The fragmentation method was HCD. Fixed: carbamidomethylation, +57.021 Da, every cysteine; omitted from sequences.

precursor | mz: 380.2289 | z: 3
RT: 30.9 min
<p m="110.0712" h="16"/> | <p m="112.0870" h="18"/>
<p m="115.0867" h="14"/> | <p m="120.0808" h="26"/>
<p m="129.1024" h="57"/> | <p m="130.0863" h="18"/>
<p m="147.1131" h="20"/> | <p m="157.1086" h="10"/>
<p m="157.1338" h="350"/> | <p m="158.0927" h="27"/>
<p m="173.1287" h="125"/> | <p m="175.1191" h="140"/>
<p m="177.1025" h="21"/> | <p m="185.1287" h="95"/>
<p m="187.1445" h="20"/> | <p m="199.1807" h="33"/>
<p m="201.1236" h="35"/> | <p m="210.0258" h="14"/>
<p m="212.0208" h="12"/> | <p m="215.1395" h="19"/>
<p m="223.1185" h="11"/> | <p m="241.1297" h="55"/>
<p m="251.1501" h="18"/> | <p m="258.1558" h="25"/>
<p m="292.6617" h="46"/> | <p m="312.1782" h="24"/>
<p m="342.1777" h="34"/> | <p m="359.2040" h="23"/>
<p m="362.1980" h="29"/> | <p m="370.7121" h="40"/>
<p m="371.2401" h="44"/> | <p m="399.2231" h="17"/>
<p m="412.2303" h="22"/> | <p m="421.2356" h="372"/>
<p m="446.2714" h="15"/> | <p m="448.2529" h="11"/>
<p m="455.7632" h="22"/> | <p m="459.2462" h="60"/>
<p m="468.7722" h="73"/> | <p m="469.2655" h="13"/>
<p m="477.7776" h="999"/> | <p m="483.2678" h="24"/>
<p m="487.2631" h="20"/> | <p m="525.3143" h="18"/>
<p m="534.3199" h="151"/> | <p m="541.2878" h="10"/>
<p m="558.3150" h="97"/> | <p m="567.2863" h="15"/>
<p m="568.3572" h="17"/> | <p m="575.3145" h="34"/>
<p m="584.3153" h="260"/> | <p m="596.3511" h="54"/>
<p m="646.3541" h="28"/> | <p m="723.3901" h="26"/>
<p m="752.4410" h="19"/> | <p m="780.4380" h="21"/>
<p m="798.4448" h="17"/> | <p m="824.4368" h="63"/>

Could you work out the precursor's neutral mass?
1137.665 Da, which is the difference m/z − 1.00728 multiplied by 3.

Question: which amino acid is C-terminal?
R, arginine.

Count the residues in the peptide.
11 residues in total.

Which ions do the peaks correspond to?
477.7776 (y9++); 421.2356 (y8++); 157.1338 (a2); 584.3153 (y6); 534.3199 (y10++); 175.1191 (y1); 185.1287 (b2); 468.7722 (y9-H2O++); 824.4368 (y8-NH3); 292.6617 (y6++); 371.2401 (int. ITR); 370.7121 (y7++); 342.1777 (y3-NH3); 362.1980 (y7-NH3++); 158.0927 (y1-NH3); 723.3901 (y7-NH3); 258.1558 (int. TR); 359.2040 (y3); 412.2303 (y4-H2O); 487.2631 (y5); 187.1445 (int. IT-CO); 215.1395 (int. IT); 525.3143 (y10-H2O++); 112.0870 (immonium R-NH3); 567.2863 (y6-NH3); 469.2655 (y9-NH3++); 157.1086 (y1-H2O)

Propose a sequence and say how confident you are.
{"ALITRPGAPSR": "99%"}

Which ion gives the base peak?
The peak at m/z 477.7776 is y9++: the last 9 residues (ITRPGAPSR), charge 2+.